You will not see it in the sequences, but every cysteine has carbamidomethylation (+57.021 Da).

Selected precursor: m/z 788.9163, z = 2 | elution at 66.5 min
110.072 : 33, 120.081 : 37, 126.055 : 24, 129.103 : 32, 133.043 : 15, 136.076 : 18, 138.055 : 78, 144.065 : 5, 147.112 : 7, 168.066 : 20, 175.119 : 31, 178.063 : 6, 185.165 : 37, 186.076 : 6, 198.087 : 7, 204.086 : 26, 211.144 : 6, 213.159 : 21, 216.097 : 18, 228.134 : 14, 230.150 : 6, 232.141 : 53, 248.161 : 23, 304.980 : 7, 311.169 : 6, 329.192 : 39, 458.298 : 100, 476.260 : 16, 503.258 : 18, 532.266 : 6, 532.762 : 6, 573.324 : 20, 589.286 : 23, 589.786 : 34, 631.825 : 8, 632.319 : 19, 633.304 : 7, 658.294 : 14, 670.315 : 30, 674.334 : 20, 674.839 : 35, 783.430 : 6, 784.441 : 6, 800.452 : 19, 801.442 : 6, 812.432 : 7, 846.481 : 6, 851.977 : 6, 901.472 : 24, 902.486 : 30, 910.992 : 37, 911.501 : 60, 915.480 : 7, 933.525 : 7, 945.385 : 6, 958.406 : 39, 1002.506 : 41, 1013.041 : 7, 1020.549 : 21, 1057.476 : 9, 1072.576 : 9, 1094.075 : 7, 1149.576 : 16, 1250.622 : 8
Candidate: VLNTFSDGAVDPLTK
Certainty: 99%
PTMs: none
Elemental formula: C70H113N17O24
Precursor mass error: +2.3 ppm
Bonds covered: 10 of 14
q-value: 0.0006
From protein: FAD-binding PCMH-type domain-containing protein (DPMN_053546, A0A9D4CMA9)
Residues: 959-973
Organism: Dreissena polymorpha
Fragment ions:
y1	147.112
y2	248.161
y4	458.298
y5	573.324
y8	800.452
y9	915.480
y10	1002.506
y11	1149.576
y12	1250.622
b2	213.159
y1-H2O	129.103
y2-H2O	230.150
y8-NH3	783.430
a2	185.165
internal GAV	228.134
immonium F	120.081

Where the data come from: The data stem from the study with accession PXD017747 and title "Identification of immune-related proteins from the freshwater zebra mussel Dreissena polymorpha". The biological source of the sample is Dreissena polymorpha. Cleavage enzyme: trypsin. Instrument: Q Exactive HF.